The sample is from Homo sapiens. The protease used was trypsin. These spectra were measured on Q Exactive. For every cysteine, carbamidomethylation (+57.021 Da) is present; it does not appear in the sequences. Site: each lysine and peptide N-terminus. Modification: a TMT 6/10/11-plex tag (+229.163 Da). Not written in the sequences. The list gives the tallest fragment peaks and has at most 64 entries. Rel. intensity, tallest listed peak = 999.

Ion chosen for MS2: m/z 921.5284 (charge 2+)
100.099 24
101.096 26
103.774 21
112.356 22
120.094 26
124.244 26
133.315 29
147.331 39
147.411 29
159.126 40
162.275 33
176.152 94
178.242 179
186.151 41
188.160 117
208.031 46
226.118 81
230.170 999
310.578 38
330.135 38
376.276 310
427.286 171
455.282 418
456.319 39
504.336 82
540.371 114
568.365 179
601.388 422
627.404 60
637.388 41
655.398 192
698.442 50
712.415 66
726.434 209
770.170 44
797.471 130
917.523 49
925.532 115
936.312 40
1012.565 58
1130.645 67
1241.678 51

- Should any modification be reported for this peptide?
  No, none.

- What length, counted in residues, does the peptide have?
  Its length is 13 residues.

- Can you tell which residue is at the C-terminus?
  Residue: lysine (K).

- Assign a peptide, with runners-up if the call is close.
  PQISAAQSTQPQK (confident, 99%)

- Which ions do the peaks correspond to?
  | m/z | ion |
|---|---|
| 226.118 | int(QP) |
| 230.170 | intact tag |
| 376.276 | y1 |
| 427.286 | a2 |
| 455.282 | b2 |
| 504.336 | y2 |
| 540.371 | a3 |
| 568.365 | b3 |
| 601.388 | y3 |
| 627.404 | a4 |
| 637.388 | b4-H2O |
| 655.398 | b4 |
| 698.442 | a5 |
| 712.415 | y4-NH3 |
| 726.434 | b5 |
| 797.471 | b6 |
| 917.523 | y6 |
| 925.532 | b7 |
| 1012.565 | b8 |
| 1241.678 | b10 |

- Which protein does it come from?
  Ubiquitin-associated protein 2 (UBAP2, Q5T6F2), residues 17 to 29.